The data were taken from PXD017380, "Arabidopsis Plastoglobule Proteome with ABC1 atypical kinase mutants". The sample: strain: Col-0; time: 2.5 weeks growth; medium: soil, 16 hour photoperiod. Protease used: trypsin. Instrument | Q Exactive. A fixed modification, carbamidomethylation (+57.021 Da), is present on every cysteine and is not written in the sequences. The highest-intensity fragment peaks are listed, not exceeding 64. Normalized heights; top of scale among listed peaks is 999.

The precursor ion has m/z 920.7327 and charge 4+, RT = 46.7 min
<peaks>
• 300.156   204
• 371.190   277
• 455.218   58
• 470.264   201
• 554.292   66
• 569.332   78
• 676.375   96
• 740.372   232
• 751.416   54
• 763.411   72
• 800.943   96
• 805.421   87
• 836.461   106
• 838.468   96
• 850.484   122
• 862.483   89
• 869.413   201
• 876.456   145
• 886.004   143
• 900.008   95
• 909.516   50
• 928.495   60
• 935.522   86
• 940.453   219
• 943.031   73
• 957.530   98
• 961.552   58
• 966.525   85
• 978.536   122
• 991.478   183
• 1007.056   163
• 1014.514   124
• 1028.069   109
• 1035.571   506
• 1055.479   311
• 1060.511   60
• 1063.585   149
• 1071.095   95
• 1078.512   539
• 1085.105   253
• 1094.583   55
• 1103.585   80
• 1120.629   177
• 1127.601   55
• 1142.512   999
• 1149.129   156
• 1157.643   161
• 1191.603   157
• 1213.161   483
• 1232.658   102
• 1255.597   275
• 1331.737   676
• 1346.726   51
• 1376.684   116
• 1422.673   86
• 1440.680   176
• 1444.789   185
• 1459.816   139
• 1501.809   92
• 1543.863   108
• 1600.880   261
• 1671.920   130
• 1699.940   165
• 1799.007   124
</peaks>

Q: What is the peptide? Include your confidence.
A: DALAVVGDIIHQVKPDEIVGVAGQLSDAESM(+15.99)M(+15.99)VLK
Assignment confidence: 99%
Runners-up: none

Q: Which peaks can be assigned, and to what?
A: 300.156 = b3, 371.190 = b4, 455.218 = PDEI internal, 470.264 = b5, 569.332 = b6, 676.375 = y6-CH4SO, 740.372 = y6, 805.421 = y7-CH4SO, 836.461 = b16^2+, 869.413 = y7, 876.456 = y8-CH4SO, 940.453 = y8, 957.530 = b18^2+, 991.478 = y9-CH4SO, 1007.056 = b19^2+, 1035.571 = b20^2+, 1055.479 = y9, 1078.512 = y10-CH4SO, 1085.105 = b21^2+, 1120.629 = b22^2+, 1127.601 = y32^3+, 1142.512 = y10, 1149.129 = b23^2+, 1191.603 = y11-CH4SO, 1213.161 = b24^2+, 1232.658 = b12, 1255.597 = y11, 1331.737 = b13, 1376.684 = y13-CH4SO, 1422.673 = y13-H2O, 1440.680 = y13, 1459.816 = b14, 1671.920 = b16